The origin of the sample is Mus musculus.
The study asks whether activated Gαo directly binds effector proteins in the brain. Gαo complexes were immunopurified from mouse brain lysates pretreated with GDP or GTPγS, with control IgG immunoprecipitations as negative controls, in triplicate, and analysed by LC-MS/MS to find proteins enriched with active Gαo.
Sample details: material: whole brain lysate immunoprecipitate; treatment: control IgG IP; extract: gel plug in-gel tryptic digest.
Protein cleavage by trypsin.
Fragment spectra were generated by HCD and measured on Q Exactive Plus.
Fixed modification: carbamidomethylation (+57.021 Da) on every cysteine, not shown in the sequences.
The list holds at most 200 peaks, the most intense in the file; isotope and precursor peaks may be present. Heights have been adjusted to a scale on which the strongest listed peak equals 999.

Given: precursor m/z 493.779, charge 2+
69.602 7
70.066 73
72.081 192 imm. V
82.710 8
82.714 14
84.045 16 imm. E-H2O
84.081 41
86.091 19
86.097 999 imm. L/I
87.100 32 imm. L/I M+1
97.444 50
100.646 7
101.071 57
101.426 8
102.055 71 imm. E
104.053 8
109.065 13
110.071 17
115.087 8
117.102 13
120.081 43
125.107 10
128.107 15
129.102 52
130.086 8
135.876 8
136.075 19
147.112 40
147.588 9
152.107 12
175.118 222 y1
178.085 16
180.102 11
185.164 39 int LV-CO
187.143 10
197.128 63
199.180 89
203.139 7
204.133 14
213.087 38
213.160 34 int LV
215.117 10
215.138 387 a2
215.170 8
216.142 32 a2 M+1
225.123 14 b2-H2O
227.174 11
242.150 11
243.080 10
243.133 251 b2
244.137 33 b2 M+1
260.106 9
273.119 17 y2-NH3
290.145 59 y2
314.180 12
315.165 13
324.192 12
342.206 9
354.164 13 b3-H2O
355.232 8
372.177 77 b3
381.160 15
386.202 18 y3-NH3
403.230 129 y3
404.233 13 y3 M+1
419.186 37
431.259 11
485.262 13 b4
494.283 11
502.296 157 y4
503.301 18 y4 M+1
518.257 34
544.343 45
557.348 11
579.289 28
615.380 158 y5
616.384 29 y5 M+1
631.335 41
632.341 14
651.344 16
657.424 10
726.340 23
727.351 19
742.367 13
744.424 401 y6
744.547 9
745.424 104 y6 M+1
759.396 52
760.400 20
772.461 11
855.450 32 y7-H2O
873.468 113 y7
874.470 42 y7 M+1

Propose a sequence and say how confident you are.
1. LEELVLDR - 0.99

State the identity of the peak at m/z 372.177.
Ion b3 is the peak at m/z 372.177: the first 3 residues (LEE), charge 1+.